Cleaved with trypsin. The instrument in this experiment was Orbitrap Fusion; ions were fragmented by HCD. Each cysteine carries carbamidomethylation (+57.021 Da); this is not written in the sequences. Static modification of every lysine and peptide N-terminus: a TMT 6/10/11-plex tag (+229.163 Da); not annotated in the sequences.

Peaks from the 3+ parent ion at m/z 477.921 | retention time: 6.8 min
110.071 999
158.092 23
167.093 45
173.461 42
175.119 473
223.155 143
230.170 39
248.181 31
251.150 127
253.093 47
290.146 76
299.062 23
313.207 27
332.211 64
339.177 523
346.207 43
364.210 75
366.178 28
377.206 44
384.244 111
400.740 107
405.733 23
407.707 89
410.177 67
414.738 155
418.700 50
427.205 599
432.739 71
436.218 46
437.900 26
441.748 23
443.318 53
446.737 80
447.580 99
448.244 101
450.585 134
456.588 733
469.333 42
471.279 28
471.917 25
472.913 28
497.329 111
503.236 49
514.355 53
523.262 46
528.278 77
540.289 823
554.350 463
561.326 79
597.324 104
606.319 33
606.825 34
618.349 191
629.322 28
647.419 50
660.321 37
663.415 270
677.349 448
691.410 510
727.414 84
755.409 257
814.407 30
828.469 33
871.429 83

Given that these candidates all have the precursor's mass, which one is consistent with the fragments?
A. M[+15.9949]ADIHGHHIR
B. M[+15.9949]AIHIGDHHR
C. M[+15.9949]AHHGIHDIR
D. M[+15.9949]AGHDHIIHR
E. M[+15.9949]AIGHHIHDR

E fits best.

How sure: 0.99
Annotation:
mz,ion
175.119,y1 +R
290.146,y2 +D
427.205,y3 +H
540.289,y4 +I
677.349,y5 +H
339.177,y5(2+)
814.407,y6 +H
407.707,y6(2+)
871.429,y7 +G
436.218,y7(2+)
528.278,y9(2+) +AI
377.206,b1 +M[+15.9949]
448.244,b2 +A
561.326,b3 +I
618.349,b4 +G
755.409,b5 +H
446.737,b6(2+) +H
629.322,b9(2+) +IHD
158.092,y1-NH3
410.177,y3-NH3
523.262,y4-NH3
660.321,y5-NH3
384.244,b2-CH4SO
497.329,b3-CH4SO
554.350,b4-CH4SO
691.410,b5-CH4SO
828.469,b6-CH4SO
727.414,a5
456.588,p-CH4SO(3+)
471.917,p-H2O(3+)
223.155,int(HI-CO)
251.150,int(HI)
253.093,int(HD)
366.178,int(IHD)
503.236,int(HIHD)
110.071,H immonium
230.170,tag ion